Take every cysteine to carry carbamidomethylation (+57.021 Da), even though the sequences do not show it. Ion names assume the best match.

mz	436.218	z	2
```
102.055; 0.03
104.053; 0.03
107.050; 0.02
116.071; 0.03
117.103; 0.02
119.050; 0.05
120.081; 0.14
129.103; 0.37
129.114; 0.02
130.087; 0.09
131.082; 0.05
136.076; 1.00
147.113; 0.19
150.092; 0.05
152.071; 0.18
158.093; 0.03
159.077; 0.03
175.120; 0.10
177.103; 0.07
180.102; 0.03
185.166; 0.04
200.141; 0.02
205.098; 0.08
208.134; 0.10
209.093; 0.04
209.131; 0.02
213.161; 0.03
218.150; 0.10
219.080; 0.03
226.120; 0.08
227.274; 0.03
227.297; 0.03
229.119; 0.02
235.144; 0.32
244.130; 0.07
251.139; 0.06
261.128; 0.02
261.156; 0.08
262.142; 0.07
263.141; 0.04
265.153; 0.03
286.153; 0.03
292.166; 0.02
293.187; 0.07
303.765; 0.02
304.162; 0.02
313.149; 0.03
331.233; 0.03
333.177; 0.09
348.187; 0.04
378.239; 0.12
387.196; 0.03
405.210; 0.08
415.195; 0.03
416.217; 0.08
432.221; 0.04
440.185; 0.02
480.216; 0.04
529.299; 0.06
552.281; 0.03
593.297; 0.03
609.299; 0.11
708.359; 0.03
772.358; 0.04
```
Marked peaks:
y1 +K: 147.113
y2 +N: 261.156
y3 +S: 348.187
y4 +G: 405.210
y5 +F: 552.281
y6 +G: 609.299
y7 +Y: 772.358
b2 +VY: 263.141
y1-H2O: 129.103
y1-NH3: 130.087
y2-NH3: 244.130
y4-H2O: 387.196
a2: 235.144
a3: 292.166
internal-GF-CO: 177.103
internal-GF: 205.098
imm F: 120.081
imm Y: 136.076
Best match: VYGFGSNK
Match probability: 0.99
Modified residues: none
Formula: C40H58N10O12
Calculated monoisotopic mass: 870.4236 Da
Explained intensity: 57%
Backbone bonds with an ion: 7 of 7
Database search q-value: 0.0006
Measured neutral mass: 870.421 Da
Residues the ladder does not order: none

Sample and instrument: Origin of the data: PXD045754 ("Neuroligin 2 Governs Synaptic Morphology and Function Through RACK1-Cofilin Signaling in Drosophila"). Sample source (organism): Drosophila melanogaster. Sample conditions: extract: affinity pull-down. Protease used: trypsin. The peptide ions were fragmented by HCD; the mass spectrometer was Q Exactive.